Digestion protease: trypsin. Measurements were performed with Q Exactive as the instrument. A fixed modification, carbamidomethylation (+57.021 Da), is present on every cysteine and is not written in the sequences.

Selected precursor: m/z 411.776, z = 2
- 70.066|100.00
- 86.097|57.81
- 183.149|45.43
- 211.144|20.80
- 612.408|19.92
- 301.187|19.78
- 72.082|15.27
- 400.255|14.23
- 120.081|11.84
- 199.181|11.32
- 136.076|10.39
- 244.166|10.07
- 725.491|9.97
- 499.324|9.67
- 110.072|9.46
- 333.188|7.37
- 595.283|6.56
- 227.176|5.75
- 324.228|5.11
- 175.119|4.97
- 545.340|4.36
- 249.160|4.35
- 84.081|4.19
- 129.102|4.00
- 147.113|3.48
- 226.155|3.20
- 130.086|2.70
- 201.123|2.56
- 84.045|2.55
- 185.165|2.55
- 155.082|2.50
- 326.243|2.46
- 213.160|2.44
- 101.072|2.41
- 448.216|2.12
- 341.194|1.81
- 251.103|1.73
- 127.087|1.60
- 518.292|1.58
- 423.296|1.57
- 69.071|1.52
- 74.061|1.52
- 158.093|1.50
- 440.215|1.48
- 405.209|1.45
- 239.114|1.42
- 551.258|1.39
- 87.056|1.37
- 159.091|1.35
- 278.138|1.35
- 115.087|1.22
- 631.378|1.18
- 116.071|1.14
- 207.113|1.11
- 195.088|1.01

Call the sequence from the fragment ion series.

With a charge of 2+, the precursor at m/z 411.776 amounts to 821.537 Da as a neutral molecule.

In the y series, reading runs from the C-terminus and begins at water plus a proton (19.018):
y1 147.113: +128.095 = K
y2 244.166: +97.053 = P
y3 301.187: +57.021 = G
y4 400.255: +99.068 = V
y5 499.324: +99.069 = V
y6 612.408: +113.084 = L/I
y7 725.491: +113.083 = L/I
Step from the final y ion to the whole peptide (MH+): 97.05 = P

Beginning at a proton (1.007), read the b ions from the N-terminus:
b2 211.144: +210.137 = tentatively L/I + P, order unknown
b3 324.228: +113.084 = L/I
b4 423.296: +99.068 = V

The peptide matched here is PLIVVGPK; its mass is calculated as 821.537 Da. Caveat: nothing in these steps tells L from I.

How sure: 99%
Annotation: immonium P at 70.066, immonium L/I at 86.097, a2 at 183.149, b2 at 211.144, y6 at 612.408, y3 at 301.187, immonium V at 72.082, y4 at 400.255, LI-CO internal at 199.181, y2 at 244.166, y7 at 725.491, y5 at 499.324, LI internal at 227.176, b3 at 324.228, immonium K-NH3 at 84.081, y1-H2O at 129.102, y1 at 147.113, y2-H2O at 226.155, y1-NH3 at 130.086, IV-CO internal at 185.165, GP internal at 155.082, LIV internal at 326.243, IV internal at 213.160, GP-CO internal at 127.087, b4 at 423.296